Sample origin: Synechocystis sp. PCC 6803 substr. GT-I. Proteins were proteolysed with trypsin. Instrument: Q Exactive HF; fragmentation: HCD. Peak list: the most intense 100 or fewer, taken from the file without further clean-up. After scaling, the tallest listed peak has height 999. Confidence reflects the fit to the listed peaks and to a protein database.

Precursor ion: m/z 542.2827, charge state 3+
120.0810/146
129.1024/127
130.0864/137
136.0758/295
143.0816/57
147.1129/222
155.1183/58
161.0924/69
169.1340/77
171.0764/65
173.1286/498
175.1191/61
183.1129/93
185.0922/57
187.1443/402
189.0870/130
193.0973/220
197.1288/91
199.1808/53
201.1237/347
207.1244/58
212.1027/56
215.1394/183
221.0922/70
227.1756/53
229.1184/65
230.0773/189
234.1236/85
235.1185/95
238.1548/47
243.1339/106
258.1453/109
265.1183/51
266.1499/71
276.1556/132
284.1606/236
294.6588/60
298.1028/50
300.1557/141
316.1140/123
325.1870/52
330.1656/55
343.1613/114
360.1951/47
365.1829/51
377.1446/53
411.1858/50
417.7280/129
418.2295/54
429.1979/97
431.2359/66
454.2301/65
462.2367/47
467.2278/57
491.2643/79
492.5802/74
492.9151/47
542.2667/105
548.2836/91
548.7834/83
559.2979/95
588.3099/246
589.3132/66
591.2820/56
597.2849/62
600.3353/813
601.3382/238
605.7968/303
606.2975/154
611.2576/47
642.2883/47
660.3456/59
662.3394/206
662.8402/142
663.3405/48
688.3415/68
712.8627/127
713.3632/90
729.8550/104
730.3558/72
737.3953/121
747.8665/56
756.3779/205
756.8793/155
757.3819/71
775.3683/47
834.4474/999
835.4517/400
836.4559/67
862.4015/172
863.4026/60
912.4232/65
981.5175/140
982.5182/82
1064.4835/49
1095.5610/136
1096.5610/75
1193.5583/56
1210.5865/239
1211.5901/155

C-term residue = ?
Lysine, symbol K.

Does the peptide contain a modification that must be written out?
Nope.

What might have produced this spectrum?
ISTLDNFPHPNIEK
Probability: 99%
Alternative assignments: none

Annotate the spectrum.
y(1) (147.11); y(2) (276.16); y(5) (600.34); y(6) (737.40); y(7) (834.45); y(7)(2+) (417.73); y(8) (981.52); y(8)(2+) (491.26); y(9) (1095.56); y(9)(2+) (548.28); y(10) (1210.59); y(10)(2+) (605.80); y(11)(2+) (662.34); y(12)(2+) (712.86); y(13)(2+) (756.38); b(2) (201.12); y(1)-H2O (129.10); y(1)-NH3 (130.09); y(2)-H2O (258.15); y(6)-H2O(2+) (360.20); y(10)-NH3 (1193.56); y(10)-NH3(2+) (597.28); y(13)-NH3(2+) (747.87); b(2)-H2O (183.11); b(3)-H2O (284.16); a(2) (173.13); int(ST-CO) (161.09); int(ST-H2O) (171.08); int(TL-CO) (187.14); int(ST) (189.09); int(TL-H2O) (197.13); int(PH-CO) (207.12); int(PN) (212.10); int(TL) (215.14); int(LD) (229.12); int(DN) (230.08); int(PH) (235.12); int(IE) (243.13); int(PNI) (325.19); int(TLD) (330.17); int(LDN) (343.16); int(DNF) (377.14); int(PNIE) (454.23); int(PHPNI) (559.30); int(PHPNIE) (688.34); F immonium (120.08); y(7)(2+) 13C (418.23); y(9)(2+) 13C (548.78); y(5) 13C (601.34); y(10)(2+) 13C (606.30); y(11)(2+) 13C (662.84); y(11)(2+) 13C2 (663.34); y(12)(2+) 13C (713.36); y(13)(2+) 13C (756.88); y(13)(2+) 13C2 (757.38); y(7) 13C (835.45); y(7) 13C2 (836.46); y(8) 13C (982.52); y(9) 13C (1096.56); y(10) 13C (1211.59)

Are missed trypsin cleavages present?
None present.